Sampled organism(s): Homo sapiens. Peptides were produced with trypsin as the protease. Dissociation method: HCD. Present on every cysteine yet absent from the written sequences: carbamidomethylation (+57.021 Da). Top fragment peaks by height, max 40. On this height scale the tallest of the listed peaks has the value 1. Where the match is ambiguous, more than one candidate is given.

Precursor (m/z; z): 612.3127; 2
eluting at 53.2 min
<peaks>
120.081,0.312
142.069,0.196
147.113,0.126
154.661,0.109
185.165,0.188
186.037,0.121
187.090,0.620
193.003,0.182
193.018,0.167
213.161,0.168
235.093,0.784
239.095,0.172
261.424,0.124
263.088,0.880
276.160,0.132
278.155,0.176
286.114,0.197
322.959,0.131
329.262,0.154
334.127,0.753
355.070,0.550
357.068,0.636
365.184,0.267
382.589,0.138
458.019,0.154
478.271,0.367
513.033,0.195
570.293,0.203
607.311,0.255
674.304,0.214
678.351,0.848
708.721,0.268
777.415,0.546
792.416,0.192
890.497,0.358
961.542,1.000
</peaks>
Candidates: {"MMALVAELSMK": "99%"}
Formula: C52H94N12O15S3 | Share of listed intensity explained: 57% | Source protein: Coiled-coil domain-containing protein 146 (CCDC146, Q8IYE0) | Location: 820-830
Matched peaks: y9+ at 961.542, b2+ at 263.088, y6+ at 678.351, a2+ at 235.093, b3+ at 334.127, y7+ at 777.415, y4+ at 478.271, y8+ at 890.497, y3+ at 365.184, y5+ at 607.311, LV-CO internal at 185.165, y2+ at 278.155, LV internal at 213.161, y1+ at 147.113